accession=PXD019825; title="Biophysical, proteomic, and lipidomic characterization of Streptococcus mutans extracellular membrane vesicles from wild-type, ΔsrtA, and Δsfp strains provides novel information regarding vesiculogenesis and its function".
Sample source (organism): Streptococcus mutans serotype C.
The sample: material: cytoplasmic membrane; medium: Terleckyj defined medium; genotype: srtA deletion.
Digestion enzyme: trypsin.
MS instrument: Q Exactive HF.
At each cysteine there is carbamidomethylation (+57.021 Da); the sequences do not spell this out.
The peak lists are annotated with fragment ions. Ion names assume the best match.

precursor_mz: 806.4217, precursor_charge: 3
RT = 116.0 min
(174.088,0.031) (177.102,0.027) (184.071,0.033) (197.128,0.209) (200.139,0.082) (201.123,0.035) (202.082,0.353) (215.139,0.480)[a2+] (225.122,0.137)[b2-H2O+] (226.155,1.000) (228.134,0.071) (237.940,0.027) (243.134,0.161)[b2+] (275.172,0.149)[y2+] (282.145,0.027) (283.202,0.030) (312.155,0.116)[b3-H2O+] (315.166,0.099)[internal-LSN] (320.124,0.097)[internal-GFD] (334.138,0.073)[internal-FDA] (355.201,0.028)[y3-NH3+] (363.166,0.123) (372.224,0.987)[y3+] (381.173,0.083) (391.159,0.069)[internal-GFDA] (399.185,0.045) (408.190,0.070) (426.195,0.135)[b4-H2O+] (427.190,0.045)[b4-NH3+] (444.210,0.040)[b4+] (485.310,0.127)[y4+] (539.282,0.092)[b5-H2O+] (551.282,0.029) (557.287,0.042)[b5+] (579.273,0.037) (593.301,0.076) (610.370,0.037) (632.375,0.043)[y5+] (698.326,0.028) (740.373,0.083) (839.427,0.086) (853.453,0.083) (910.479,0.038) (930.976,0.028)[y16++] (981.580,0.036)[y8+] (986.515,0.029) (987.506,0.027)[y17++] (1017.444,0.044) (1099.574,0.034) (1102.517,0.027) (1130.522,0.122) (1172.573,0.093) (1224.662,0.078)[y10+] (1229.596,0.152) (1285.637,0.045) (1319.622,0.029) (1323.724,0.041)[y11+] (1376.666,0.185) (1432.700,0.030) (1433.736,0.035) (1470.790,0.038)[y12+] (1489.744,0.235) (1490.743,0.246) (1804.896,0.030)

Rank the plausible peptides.
1. ELSNLGFDAFVNEHLVFIPKQ | firm

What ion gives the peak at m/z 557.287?
The signal at m/z 557.287 corresponds to b5+, namely the first 5 residues (ELSNL), charge 1+.

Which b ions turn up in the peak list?
b2, b4 and b5.